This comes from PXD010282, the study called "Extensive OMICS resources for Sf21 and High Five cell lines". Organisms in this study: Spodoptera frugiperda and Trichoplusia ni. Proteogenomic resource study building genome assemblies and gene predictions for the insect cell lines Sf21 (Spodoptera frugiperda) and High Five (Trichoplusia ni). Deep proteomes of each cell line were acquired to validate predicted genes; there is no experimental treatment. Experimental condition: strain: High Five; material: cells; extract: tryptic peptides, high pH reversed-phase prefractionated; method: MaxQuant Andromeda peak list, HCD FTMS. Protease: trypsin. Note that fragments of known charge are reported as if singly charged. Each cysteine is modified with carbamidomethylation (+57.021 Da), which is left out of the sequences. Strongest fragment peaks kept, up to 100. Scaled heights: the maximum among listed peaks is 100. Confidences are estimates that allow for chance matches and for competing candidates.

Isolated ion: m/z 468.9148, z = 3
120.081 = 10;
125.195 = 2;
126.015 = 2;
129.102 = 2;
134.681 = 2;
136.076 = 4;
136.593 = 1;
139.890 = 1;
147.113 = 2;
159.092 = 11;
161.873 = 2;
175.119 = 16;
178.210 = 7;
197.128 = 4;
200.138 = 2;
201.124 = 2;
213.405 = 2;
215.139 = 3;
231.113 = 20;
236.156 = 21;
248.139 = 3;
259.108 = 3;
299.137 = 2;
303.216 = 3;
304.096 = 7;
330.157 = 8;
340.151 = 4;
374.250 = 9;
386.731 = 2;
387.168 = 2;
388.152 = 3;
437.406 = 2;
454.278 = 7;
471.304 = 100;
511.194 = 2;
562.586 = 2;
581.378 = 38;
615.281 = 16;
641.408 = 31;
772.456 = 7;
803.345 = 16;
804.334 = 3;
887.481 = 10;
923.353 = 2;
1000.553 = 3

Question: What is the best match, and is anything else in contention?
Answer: QFEIDMGIPAKR
Est. probability: 99%

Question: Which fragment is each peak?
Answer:
- 175.119: y1
- 303.216: y2
- 374.250: y3
- 471.304: y4
- 236.156: y4(2+)
- 641.408: y6
- 772.456: y7
- 386.731: y7(2+)
- 887.481: y8
- 1000.553: y9
- 454.278: y4-NH3
- 259.108: b2-NH3
- 387.168: b3-H2O
- 388.152: b3-NH3
- 615.281: b5-H2O
- 803.345: b7-H2O
- 804.334: b7-NH3
- 248.139: a2
- 200.138: int AK
- 304.096: int DMG
- 120.081: Imm-F

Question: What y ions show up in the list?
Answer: y1, y2, y3, y4, y6, y7, y8 and y9.

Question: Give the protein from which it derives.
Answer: RWD domain-containing protein 1 (LOC118268407, A0A2H1WP44, Spodoptera frugiperda), residues 158 to 169 (not unique: other genes encoding it, 1).

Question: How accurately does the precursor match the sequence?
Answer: The expected m/z is 468.9150, making the error -0.4 ppm.